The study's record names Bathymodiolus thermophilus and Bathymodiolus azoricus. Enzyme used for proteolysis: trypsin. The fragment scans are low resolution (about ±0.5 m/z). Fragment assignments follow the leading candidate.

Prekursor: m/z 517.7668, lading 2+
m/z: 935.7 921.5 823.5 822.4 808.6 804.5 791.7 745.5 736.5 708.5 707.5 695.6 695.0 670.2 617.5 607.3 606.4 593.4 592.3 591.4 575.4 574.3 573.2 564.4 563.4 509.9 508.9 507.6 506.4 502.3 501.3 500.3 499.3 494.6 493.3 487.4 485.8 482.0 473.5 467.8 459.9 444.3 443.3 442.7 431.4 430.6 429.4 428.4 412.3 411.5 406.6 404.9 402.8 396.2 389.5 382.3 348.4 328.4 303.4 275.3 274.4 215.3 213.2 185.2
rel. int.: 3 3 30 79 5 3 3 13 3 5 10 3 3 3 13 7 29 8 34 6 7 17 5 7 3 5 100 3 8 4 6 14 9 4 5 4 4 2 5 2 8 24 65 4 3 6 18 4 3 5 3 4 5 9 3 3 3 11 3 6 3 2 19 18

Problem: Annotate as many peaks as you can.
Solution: 443.3 y_4; 606.4 y_5 +Y; 707.5 y_6 +T; 822.4 y_7 +D; 921.5 y_8 +V; 213.2 b_2 +LV; 328.4 b_3 +D; 429.4 b_4 +T; 592.3 b_5 +Y; 804.5 y_7-H2O; 574.3 b_5-H2O; 185.2 a_2; 508.9 p-H2O++; 430.6 b_4 isotope; 444.3 y_4 isotope; 575.4 b_5-H2O isotope; 593.4 b_5 isotope; 607.3 y_5 isotope; 708.5 y_6 isotope; 823.5 y_7 isotope

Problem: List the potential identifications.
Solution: LVDTYPNGR - confident, 99%

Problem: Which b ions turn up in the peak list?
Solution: b2, b3, b4 and b5.